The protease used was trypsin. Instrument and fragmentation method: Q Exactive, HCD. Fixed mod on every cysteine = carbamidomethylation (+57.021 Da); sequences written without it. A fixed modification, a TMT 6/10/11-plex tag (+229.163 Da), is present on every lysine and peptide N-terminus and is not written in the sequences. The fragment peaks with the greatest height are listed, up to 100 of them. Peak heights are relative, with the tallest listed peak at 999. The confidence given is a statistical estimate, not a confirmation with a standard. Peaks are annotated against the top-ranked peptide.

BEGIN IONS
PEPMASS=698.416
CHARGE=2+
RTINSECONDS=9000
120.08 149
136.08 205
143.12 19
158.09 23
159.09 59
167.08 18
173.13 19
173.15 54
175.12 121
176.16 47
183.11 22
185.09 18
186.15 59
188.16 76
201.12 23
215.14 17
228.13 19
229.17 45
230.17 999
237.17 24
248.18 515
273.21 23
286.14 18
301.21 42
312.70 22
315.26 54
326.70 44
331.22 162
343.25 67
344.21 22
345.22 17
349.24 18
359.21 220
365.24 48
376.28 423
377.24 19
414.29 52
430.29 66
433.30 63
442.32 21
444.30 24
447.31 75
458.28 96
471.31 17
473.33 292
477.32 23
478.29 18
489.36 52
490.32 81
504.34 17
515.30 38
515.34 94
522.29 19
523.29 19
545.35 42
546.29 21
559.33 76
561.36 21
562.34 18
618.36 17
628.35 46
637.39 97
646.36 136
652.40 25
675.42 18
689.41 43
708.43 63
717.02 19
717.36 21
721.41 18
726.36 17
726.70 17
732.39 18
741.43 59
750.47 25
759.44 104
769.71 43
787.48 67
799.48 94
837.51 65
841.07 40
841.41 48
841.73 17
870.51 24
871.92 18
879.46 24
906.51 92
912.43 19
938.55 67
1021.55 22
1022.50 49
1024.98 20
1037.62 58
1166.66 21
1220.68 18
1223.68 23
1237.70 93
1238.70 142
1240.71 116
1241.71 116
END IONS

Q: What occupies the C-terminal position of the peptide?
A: Lysine (K)

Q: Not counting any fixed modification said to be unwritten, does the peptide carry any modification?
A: Negative.

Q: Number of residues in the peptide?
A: 8 amino acid residues.

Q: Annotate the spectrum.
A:
mz,ion
376.28,y1+ +K
490.32,y2+ +N
637.39,y3+ +F
750.47,y4+ +L
837.51,y5+ +S
938.55,y6+ +T
1037.62,y7+ +V
359.21,b1+ +E
458.28,b2+ +V
559.33,b3+ +T
646.36,b4+ +S
759.44,b5+ +L
906.51,b6+ +F
628.35,b4-H2O+
741.43,b5-H2O+
331.22,a1+
430.29,a2+
618.36,a4+
689.41,p-H2O++
120.08,immonium F
230.17,intact tag

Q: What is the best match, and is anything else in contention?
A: EVTSLFNK
Match confidence: 0.99

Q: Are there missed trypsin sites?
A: Missed cleavages: none.

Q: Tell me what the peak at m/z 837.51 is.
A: Ion: y5+. m/z: 837.51. Corresponds to the last 5 residues (SLFNK), charge 1+.

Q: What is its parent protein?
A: Testis development-related protein (TDRP, Q86YL5), residues 47 to 54.

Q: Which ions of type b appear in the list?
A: b1, b2, b3, b4, b5 and b6.